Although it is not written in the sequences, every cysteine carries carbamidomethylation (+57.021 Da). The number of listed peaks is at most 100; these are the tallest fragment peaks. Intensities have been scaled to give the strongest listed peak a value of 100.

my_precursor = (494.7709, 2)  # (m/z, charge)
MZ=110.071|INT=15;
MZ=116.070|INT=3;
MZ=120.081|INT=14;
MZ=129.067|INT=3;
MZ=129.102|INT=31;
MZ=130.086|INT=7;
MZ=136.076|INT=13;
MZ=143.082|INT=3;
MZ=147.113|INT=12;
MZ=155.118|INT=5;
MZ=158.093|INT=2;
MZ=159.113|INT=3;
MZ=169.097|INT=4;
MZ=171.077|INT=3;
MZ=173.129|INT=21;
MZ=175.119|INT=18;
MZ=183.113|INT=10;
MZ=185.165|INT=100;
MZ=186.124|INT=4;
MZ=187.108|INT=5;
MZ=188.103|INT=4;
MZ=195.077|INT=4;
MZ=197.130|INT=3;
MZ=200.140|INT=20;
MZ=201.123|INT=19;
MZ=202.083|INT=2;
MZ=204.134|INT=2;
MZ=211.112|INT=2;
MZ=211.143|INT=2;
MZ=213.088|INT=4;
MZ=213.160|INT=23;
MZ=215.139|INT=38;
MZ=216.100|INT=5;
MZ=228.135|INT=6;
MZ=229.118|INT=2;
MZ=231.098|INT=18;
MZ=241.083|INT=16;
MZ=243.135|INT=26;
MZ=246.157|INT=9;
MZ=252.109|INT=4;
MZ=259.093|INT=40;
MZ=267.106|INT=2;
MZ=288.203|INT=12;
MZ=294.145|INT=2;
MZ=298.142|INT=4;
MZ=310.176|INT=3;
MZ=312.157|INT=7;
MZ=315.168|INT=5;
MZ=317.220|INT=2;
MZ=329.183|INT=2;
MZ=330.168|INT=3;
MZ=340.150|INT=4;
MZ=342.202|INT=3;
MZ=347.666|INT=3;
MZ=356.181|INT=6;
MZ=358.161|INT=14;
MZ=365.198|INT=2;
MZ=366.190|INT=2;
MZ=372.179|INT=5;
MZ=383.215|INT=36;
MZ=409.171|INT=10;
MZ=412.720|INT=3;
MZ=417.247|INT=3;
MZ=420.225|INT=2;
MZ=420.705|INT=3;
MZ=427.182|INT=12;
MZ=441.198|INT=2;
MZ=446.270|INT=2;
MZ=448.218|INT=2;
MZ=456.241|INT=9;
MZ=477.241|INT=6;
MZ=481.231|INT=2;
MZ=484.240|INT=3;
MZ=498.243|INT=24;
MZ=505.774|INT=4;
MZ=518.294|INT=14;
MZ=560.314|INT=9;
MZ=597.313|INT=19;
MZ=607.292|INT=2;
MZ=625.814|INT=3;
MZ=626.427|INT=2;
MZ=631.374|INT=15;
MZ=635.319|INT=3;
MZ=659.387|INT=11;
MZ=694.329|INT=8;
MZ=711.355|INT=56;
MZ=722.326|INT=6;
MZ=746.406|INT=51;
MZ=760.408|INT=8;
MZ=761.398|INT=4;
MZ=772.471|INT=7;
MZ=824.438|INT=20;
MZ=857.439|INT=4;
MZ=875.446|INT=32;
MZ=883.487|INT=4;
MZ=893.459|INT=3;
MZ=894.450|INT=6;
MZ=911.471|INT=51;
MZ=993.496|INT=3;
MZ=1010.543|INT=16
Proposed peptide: IEDITEIR
Estimated probability: 99%
Not ruled out: none close
Elemental formula: C42H73N11O16 | Share of listed intensity explained: 22% | Observed mass: 987.527 Da
Interpreted peaks:
y1: 175.119
y2: 288.203
y3: 417.247
y4: 518.294
y5: 631.374
y6: 746.406
y7: 875.446
b2: 243.135
b3: 358.161
y1-NH3: 158.093
y7-H2O: 857.439
b3-H2O: 340.150
a2: 215.139
a3: 330.168
Probable co-eluting peptide: VIEEVSINVDHAR, charge 3, m/z 494.26; its peaks: b2 213.160, y2 246.157, b3 342.202, y3 383.215, y4 498.243, y5 597.313, y6 711.355, y7 824.438, y8 911.471, y9 1010.543

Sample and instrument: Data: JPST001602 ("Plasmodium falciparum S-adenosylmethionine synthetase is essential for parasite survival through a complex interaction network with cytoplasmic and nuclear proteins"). Digestion enzyme: trypsin. Fragmentation used: HCD.